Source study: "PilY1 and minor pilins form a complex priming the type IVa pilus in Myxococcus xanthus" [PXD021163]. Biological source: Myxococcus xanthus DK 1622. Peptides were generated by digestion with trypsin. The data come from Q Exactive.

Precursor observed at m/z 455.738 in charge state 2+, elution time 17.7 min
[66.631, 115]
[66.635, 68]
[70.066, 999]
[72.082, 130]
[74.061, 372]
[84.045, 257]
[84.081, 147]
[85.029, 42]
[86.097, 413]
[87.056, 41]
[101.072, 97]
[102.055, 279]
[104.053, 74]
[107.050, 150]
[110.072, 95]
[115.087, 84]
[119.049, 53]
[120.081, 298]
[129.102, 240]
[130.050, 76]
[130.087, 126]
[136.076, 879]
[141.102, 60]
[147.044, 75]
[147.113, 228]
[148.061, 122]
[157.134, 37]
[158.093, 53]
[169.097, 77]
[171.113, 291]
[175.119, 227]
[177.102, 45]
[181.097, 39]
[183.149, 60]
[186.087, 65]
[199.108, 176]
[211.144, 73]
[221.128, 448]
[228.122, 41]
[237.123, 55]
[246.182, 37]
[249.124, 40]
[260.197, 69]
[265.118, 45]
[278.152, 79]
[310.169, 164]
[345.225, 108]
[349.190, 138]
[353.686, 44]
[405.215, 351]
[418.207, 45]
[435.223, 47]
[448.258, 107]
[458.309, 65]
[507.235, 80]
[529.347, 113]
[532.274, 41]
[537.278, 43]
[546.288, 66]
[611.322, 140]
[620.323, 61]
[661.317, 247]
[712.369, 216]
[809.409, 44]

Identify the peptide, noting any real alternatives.
* TPTYVAMK (99%)

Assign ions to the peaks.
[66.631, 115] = ?
[66.635, 68] = ?
[70.066, 999] = immonium P
[72.082, 130] = immonium V
[74.061, 372] = a1
[84.045, 257] = ?
[84.081, 147] = immonium K-NH3
[85.029, 42] = ?
[86.097, 413] = ?
[87.056, 41] = ?
[101.072, 97] = ?
[102.055, 279] = ?
[104.053, 74] = immonium M
[107.050, 150] = ?
[110.072, 95] = ?
[115.087, 84] = ?
[119.049, 53] = ?
[120.081, 298] = ?
[129.102, 240] = y1-H2O
[130.050, 76] = ?
[130.087, 126] = y1-NH3
[136.076, 879] = immonium Y
[141.102, 60] = ?
[147.044, 75] = ?
[147.113, 228] = y1
[148.061, 122] = ?
[157.134, 37] = ?
[158.093, 53] = ?
[169.097, 77] = ?
[171.113, 291] = a2
[175.119, 227] = ?
[177.102, 45] = ?
[181.097, 39] = b2-H2O
[183.149, 60] = ?
[186.087, 65] = ?
[199.108, 176] = b2
[211.144, 73] = ?
[221.128, 448] = ?
[228.122, 41] = ?
[237.123, 55] = TY-CO internal
[246.182, 37] = ?
[249.124, 40] = ?
[260.197, 69] = ?
[265.118, 45] = TY internal
[278.152, 79] = y2
[310.169, 164] = ?
[345.225, 108] = ?
[349.190, 138] = y3
[353.686, 44] = ?
[405.215, 351] = y7 2+
[418.207, 45] = ?
[435.223, 47] = TYVA internal
[448.258, 107] = y4
[458.309, 65] = ?
[507.235, 80] = ?
[529.347, 113] = ?
[532.274, 41] = PTYVA internal
[537.278, 43] = ?
[546.288, 66] = ?
[611.322, 140] = y5
[620.323, 61] = ?
[661.317, 247] = ?
[712.369, 216] = y6
[809.409, 44] = ?

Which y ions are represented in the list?
y1, y2, y3, y4, y5, y6 and y7.